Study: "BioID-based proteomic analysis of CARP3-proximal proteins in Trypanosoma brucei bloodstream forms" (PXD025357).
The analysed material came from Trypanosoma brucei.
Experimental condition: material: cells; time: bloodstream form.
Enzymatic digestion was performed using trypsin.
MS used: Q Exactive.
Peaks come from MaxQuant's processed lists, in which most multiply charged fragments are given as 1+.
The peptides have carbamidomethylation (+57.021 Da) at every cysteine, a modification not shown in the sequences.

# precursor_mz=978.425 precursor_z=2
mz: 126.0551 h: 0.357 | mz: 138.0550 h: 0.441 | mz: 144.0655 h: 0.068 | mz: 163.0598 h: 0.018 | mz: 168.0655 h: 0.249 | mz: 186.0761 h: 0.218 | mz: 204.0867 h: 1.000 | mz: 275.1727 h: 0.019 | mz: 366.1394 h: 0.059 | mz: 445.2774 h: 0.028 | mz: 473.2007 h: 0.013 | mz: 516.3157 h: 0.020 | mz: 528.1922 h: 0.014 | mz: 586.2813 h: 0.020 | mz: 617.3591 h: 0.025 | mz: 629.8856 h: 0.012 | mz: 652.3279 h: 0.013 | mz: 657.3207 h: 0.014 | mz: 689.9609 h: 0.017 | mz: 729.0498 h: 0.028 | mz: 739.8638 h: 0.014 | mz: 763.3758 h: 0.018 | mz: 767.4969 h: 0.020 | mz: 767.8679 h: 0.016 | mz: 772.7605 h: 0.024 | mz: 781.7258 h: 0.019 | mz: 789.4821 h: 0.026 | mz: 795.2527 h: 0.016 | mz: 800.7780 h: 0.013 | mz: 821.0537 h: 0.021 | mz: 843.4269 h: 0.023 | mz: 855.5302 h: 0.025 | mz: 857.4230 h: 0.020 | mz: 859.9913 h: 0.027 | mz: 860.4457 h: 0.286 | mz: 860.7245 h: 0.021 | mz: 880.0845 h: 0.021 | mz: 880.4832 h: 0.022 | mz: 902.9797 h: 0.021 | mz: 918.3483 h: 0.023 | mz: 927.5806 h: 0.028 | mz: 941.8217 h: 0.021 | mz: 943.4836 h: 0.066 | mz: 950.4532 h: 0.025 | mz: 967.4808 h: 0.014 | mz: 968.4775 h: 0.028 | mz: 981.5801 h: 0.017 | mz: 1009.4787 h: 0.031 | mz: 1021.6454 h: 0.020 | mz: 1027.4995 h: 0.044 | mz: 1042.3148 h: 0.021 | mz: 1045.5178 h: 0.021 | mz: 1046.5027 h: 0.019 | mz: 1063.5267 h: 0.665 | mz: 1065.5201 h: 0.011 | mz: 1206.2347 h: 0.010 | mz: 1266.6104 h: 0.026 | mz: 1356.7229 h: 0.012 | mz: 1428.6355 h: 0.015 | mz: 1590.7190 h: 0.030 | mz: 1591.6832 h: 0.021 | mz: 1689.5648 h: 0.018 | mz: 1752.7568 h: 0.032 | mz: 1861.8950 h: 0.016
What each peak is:
- y(3) +AGK, 275.1727
- y(5) +GI, 445.2774
- y(6) +A, 516.3157
- y(7) +T, 617.3591
- b(5), 473.2007
- b(6) +I, 586.2813
- b(7) +A, 657.3207
- ox HexNAc fragment, 138.0550
- ox HexNAc fragment, 144.0655
- ox HexNAc-2H2O, 168.0655
- ox HexNAc-H2O, 186.0761
- ox HexNAc, 204.0867
- ox HexHexNAc, 366.1394
- ox Hex2HexNAc, 528.1922
- Y0, 860.4457
- Y1, 1063.5267
- Y2, 1266.6104
- Y4, 1590.7190
- Y5, 1752.7568
Peptide matches:
1. N(HexNAc3Hex3)ETAGIAGK (confidence 0.90)
Modifications: an N-glycan of composition HexNAc3Hex3 on N1
Chemical formula: C77H130N14O44
Calculated monoisotopic mass: 1954.8365 Da
Explained intensity: 71%
Bond coverage: 6 of 8
Measured neutral mass: 1954.835 Da
Residues whose order the peaks leave open: N1-E2, G8-K9